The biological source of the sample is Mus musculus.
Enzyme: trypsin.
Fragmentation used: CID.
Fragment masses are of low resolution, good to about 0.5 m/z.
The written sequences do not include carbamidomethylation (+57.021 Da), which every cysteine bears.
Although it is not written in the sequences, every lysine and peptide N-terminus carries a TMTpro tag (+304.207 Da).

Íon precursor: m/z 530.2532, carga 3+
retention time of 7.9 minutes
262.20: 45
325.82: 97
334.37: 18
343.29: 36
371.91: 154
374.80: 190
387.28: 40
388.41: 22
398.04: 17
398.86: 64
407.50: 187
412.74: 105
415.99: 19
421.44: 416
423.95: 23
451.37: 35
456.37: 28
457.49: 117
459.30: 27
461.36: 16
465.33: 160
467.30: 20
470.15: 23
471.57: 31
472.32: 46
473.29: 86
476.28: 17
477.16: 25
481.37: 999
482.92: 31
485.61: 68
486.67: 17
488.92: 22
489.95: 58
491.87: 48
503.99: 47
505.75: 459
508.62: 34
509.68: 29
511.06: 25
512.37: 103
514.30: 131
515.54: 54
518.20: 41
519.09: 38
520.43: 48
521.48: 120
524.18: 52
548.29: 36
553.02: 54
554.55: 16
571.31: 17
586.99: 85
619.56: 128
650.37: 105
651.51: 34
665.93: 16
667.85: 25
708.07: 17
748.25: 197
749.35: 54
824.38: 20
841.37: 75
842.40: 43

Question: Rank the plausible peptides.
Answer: EHNGVPPS[Phospho]PDR (confident, 99%)

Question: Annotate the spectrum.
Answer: y3 at 387.28, y6 at 748.25, y6^2+ at 374.80, b4^2+ at 371.91, b5 at 841.37, b5^2+ at 421.44, y4-H3PO4 at 456.37, y6-H3PO4^2+ at 325.82, b8-H3PO4^2+ at 553.02, b9^2+ or y6-H3PO4 at 650.37, b5 isotope at 842.40

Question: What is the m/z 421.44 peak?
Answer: The peak at m/z 421.44 belongs to b5^2+, i.e. the first 5 residues (EHNGV), charge 2+.